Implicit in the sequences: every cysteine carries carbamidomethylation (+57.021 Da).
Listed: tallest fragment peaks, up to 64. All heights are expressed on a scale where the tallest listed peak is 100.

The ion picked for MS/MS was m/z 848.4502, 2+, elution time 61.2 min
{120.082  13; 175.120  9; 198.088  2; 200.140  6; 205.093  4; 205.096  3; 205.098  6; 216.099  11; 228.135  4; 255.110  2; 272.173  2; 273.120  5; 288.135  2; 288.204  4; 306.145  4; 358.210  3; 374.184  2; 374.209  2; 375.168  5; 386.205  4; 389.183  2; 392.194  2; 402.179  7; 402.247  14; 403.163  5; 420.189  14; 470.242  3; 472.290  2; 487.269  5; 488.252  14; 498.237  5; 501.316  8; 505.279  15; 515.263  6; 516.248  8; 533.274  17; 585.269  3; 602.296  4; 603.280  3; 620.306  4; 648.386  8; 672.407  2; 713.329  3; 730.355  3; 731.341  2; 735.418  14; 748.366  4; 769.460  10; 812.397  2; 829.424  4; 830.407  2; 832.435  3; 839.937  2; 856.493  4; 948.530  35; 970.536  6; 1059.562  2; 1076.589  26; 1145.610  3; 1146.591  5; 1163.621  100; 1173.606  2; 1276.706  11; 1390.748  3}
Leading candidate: FGTNISQVNSFVNLR
Probability correct: 99%
PTMs: none; Elemental formula: C75H118N22O23; Species: Homo sapiens; Measured neutral mass: 1694.886 Da; Residues the ladder does not order: F1-G2, V8-N9
Labelled peaks: 120.08: F immonium; 175.12: y1; 198.09: TN-H2O internal; 200.14: NI-CO internal; 205.10: b2; 216.10: TN internal; 228.14: NI internal; 255.11: GTN-H2O internal; 273.12: GTN internal; 288.14: b3-H2O; 288.20: y2; 306.15: b3; 386.21: GTNI internal; 392.19: a4; 402.18: b4-H2O; 402.25: y3; 403.16: b4-NH3; 420.19: b4; 501.32: y4; 505.28: a5; 515.26: b5-H2O; 516.25: b5-NH3; 533.27: b5; 602.30: b6-H2O; 603.28: b6-NH3; 620.31: b6; 648.39: y5; 730.36: b7-H2O; 731.34: b7-NH3; 735.42: y6; 748.37: b7; 829.42: b8-H2O; 830.41: b8-NH3; 832.44: y7-NH3; 839.94: prec-NH3(2+); 948.53: y8; 1059.56: y9-NH3; 1076.59: y9; 1145.61: y10-H2O; 1146.59: y10-NH3; 1163.62: y10; 1276.71: y11; 1390.75: y12
Likely co-fragmented peptide: IPLPPHLCRPM(+15.99)PAQDTAMETFNSPSLSLPR (4+, m/z 848.18): 272.17: y2; 472.29: y4; 672.41: y6; 769.46: y7; 856.49: y8; 970.54: y9

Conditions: Biological source: Homo sapiens. Sample details: strain: U2OS; material: cells; method: Q Exactive HF; fraction: F4. Proteolytic enzyme: trypsin. Fragmentation used: HCD.